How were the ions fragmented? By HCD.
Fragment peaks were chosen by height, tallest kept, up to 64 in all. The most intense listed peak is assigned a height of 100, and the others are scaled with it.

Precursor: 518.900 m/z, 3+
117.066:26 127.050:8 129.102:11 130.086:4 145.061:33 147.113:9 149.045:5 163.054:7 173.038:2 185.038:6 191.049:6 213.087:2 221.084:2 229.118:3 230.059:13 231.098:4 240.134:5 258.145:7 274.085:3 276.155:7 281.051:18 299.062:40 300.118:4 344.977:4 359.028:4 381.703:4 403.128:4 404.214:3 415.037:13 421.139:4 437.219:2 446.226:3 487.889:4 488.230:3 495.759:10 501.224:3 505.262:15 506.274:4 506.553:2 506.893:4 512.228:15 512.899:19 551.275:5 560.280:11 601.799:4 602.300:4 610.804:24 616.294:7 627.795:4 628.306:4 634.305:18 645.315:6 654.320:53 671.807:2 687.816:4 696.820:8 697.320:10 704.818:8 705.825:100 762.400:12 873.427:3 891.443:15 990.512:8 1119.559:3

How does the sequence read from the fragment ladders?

Precursor neutral mass is 1553.678 Da (m/z 518.900, charge state 3+).

y ions, from the C-terminus, starting at water plus a proton (19.018):
y1 147.113: +128.095 = K
y2 276.155: +129.042 = E
y3 404.214: +128.059 = Q
y4 505.262: +101.048 = T
y5 634.305: +129.043 = E
y6 762.400: +128.095 = K
y7 891.443: +129.043 = E
y8 990.512: +99.069 = V
y9 1119.559: +129.047 = E
From the last y ion to the whole peptide (MH+): 435.13 = an open gap

So far the sequence reads (435.13 Da)EVEKETQEK, with masses in place of the unread parts.

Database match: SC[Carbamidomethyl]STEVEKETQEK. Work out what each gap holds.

SC[Carbamidomethyl]ST weighs 435.142, for the gap of 435.13.
The whole peptide comes to 1553.688 Da, against 1553.678 measured.

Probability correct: 90%
Peak identities: 129.102 [y(1)-H2O]; 130.086 [y(1)-NH3]; 147.113 [y(1)]; 213.087 [int. TE-H2O]; 229.118 [int. EV]; 230.059 [b(2)-H2O]; 231.098 [int. TE]; 258.145 [y(2)-H2O]; 276.155 [y(2)]; 381.703 [y(6)^2+]; 404.214 [y(3)]; 437.219 [y(7)-H2O^2+]; 446.226 [y(7)^2+]; 495.759 [y(8)^2+]; 505.262 [y(4)]; 512.899 [precursor-H2O^3+]; 551.275 [y(9)-H2O^2+]; 560.280 [y(9)^2+]; 601.799 [y(10)-H2O^2+]; 602.300 [y(10)-H2O^2+ isotope]; 610.804 [y(10)^2+]; 616.294 [y(5)-H2O]; 634.305 [y(5)]; 645.315 [y(11)-H2O^2+]; 654.320 [y(11)^2+]; 762.400 [y(6)]; 873.427 [y(7)-H2O]; 891.443 [y(7)]; 990.512 [y(8)]; 1119.559 [y(9)]